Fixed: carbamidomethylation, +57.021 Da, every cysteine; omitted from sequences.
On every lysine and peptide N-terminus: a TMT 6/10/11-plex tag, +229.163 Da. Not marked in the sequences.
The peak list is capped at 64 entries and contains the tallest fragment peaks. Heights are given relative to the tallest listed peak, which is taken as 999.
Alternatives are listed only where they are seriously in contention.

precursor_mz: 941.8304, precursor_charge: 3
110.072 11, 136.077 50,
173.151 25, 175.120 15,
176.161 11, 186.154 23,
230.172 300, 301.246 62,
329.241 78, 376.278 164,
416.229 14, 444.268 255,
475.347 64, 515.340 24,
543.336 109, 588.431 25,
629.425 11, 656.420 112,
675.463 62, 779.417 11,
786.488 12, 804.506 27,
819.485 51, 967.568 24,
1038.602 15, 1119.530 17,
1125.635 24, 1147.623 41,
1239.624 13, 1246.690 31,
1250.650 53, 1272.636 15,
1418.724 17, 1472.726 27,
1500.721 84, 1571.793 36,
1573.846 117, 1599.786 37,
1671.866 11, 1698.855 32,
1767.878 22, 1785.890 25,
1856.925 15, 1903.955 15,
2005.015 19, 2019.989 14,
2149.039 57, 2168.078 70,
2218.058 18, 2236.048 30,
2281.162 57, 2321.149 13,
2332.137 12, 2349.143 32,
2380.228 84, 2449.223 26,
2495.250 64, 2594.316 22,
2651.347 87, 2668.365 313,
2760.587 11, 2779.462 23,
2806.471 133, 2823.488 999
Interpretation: VDVIYTNTDNNVVSAYESLVK plus a sodium ion in place of a proton (+21.982 Da), site not determined - 90%
Organism: Cupriavidus necator
Measured neutral mass: 2822.469 Da
Explained peaks:
  376.278 y1+ +K
  475.347 y2+ +V
  588.431 y3+ +L
  675.463 y4+ +S
  804.506 y5+ +E
  967.568 y6+ +Y
  1038.602 y7+ +A
  1125.635 y8+ +S
  1903.955 y15+
  2005.015 y16+ +T
  2168.078 y17+ +Y
  2281.162 y18+ +I
  2380.228 y19+ +V
  2495.250 y20+ +D
  329.241 b1+ +V
  444.268 b2+ +D
  543.336 b3+ +V
  656.420 b4+ +I
  819.485 b5+ +Y
  1272.636 b9+
  1500.721 b11+ +NN
  1599.786 b12+ +V
  1698.855 b13+ +V
  1785.890 b14+ +S
  1856.925 b15+ +A
  2019.989 b16+ +Y
  2149.039 b17+ +E
  2236.048 b18+ +S
  2349.143 b19+ +L
  786.488 y5-H2O+
  1239.624 y20-NH3++
  1767.878 b14-H2O+
  2218.058 b18-H2O+
  2332.137 b19-NH3+
  301.246 a1+
  515.340 a3+
  1472.726 a11+
  1571.793 a12+
  2321.149 a19+
  2823.488 prec+
  136.077 Imm-Y
  230.172 whole tag

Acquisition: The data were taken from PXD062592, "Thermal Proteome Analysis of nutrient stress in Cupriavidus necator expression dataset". Sample organism: Cupriavidus necator H16. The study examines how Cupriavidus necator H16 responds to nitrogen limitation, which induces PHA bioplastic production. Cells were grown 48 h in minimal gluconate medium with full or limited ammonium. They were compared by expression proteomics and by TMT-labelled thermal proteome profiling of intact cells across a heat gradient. Conditions of this sample: strain: H16; material: cells. Protein cleavage by trypsin. The instrument was Q Exactive. Charge deconvolution was applied to those fragments whose charge was readable.